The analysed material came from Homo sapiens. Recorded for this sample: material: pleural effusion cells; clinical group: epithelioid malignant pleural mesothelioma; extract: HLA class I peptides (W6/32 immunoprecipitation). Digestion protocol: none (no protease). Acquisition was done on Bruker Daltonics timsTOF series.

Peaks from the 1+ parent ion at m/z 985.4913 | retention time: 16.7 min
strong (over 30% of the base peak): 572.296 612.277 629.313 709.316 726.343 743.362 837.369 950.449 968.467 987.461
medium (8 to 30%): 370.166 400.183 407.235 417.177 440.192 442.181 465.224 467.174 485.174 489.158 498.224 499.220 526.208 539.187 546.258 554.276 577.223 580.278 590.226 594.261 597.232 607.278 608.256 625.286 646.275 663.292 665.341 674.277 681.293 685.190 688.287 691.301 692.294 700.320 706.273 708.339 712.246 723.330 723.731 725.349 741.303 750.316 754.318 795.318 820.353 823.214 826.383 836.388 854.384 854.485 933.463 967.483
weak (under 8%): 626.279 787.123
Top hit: LENGPNTQL [99%]
Mods: none
Chemical formula: C41H68N12O16
Precursor mass error: -3.7 ppm
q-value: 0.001
Protein: Ribosome-binding protein 1 (RRBP1, Q9P2E9)
Organism: Homo sapiens
Measured neutral mass: 984.484 Da
Stretches of unproven order: L1-E2, P5-N6
Assigned peaks: internal GPNT (370.166), y5-H2O (554.276), y5 (572.296), b6-H2O (607.278), b6-NH3 (608.256), y6-NH3 (612.277), b6 (625.286), b6 M+1 (626.279), y6 (629.313), b7-H2O (708.339), b7-NH3 (709.316), y7-H2O (725.349), b7 (726.343), y7 (743.362), a8 (826.383), b8-H2O (836.388), b8-NH3 (837.369), b8 (854.384), parent-H2O (967.483), parent-NH3 (968.467)